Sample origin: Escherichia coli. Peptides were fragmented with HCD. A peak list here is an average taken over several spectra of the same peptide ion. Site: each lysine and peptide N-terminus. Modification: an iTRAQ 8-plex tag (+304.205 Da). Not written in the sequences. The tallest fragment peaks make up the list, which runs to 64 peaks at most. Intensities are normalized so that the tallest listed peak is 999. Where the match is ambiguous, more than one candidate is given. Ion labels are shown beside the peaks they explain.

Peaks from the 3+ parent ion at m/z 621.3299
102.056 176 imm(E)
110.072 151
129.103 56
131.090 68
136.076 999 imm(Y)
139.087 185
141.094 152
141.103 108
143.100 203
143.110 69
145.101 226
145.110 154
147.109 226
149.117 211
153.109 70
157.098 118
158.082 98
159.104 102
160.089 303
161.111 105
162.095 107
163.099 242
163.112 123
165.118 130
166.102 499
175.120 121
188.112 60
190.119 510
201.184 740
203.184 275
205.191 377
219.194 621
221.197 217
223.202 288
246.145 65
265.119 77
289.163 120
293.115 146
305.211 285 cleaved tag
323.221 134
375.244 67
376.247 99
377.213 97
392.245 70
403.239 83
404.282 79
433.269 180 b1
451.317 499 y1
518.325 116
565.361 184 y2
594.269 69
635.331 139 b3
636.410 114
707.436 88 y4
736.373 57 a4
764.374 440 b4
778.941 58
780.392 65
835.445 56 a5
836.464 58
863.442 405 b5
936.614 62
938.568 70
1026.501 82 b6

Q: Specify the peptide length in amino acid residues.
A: Number of residues: 11.

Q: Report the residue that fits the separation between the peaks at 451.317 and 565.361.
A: The gap comes to 114.044. The residue that fits is asparagine (N), residue mass 114.043.

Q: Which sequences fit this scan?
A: QSDEVYEAANK
Probability correct: 99%
Other contenders: n/a